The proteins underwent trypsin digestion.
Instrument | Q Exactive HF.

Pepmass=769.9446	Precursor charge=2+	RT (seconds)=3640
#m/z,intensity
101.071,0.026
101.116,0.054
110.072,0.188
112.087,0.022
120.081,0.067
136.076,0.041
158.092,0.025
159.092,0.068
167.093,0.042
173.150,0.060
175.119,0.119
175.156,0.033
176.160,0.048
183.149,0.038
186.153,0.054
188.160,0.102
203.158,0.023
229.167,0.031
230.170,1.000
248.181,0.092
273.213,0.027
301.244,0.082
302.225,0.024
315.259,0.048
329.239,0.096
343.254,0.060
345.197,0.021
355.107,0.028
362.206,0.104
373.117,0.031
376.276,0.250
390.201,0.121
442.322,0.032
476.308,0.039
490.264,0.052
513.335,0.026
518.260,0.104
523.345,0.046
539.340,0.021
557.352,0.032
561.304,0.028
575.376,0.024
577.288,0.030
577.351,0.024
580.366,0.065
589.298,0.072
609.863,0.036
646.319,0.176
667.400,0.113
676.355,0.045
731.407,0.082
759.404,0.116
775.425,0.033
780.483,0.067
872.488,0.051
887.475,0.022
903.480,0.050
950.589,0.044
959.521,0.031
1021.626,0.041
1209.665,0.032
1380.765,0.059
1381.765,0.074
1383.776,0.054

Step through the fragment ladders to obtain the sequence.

The precursor ion (m/z 769.9446, charge 2+) has a neutral mass of 1537.875 Da.

Beginning at water plus a proton (19.018), read the y ions from the C-terminus:
y1 376.276: +357.258 = K(+229.16)
y2 523.345: +147.069 = F
y3 580.366: +57.021 = G
y4 667.400: +87.034 = S
y5 780.483: +113.083 = L/I
y7 950.589: +170.106 = a gap consistent with A + V, or G + L/I
y8 1021.626: +71.037 = A
Final y -> MH+: 517.26 = a gap consistent with C(+57.02) + Q, after taking off the terminal +229.16

b ladder, starting at 1.007 for a proton, read from the N-terminus:
b1 390.201: +389.194 = C(+57.02) with the terminal +229.16
b2 518.260: +128.059 = Q
b3 589.298: +71.038 = A
b4 646.319: +57.021 = G
b5 759.404: +113.085 = L/I
b6 872.488: +113.084 = L/I
b7 959.521: +87.033 = S
Remaining mass between the last b ion and MH+ - H2O: 561.35 = a gap, left open

Peptide: [TMT6plex]-C[Carbamidomethyl]QAGILSGFK[TMT6plex] | calculated mass: 1537.869 Da. Telling L from I takes more than these masses.

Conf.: 99%
Assigned peaks: 101.071 = immonium Q, 120.081 = immonium F, 230.170 = tag ion, 362.206 = a1, 376.276 = y1, 390.201 = b1, 490.264 = a2, 518.260 = b2, 523.345 = y2, 561.304 = a3, 580.366 = y3, 589.298 = b3, 646.319 = b4, 667.400 = y4, 731.407 = a5, 759.404 = b5, 780.483 = y5, 872.488 = b6, 950.589 = y7, 959.521 = b7, 1021.626 = y8